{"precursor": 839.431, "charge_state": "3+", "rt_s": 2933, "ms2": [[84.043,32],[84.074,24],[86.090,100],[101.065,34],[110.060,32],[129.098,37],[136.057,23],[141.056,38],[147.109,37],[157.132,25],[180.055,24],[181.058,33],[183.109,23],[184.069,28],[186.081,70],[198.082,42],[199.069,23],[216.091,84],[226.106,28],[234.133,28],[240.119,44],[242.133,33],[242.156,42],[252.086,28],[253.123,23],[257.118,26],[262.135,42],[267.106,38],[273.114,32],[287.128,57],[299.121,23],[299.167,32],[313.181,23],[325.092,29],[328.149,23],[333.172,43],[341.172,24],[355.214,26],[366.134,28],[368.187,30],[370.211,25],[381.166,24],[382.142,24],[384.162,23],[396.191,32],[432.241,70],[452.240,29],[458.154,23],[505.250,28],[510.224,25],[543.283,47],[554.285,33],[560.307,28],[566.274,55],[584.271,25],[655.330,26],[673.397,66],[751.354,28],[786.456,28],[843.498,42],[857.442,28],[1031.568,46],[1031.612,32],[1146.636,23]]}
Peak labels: [(84.043, "Imm-Q-NH3"), (129.098, "y1-H2O"), (147.109, "y1"), (198.082, "b2-H2O"), (199.069, "b2-NH3"), (216.091, "b2"), (257.118, "int. GQA"), (262.135, "y2"), (273.114, "int. ANS"), (287.128, "b3"), (299.167, "int. LGQ"), (313.181, "int. QAI"), (333.172, "y3"), (384.162, "b4-NH3"), (432.241, "y4"), (543.283, "y5-NH3"), (560.307, "y5"), (584.271, "b6-NH3"), (673.397, "y6"), (786.456, "y7"), (843.498, "y8"), (857.442, "b9"), (1031.568, "y10")]
Interpretation: SQANSLGQAIANTNDGMGIIQVADK
Reliability: almost certain, 99%
Other possibilities: n/a
Calculated mass: 2515.2337 Da
Explained intensity: 41%
Bond coverage: 12 of 24

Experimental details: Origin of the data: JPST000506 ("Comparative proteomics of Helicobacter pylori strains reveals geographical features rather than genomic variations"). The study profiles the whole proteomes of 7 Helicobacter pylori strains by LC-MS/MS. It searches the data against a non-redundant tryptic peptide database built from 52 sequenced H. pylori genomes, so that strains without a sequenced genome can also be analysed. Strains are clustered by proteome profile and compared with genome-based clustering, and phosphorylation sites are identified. Sample details: organism: Helicobacter pylori. The protease used was trypsin.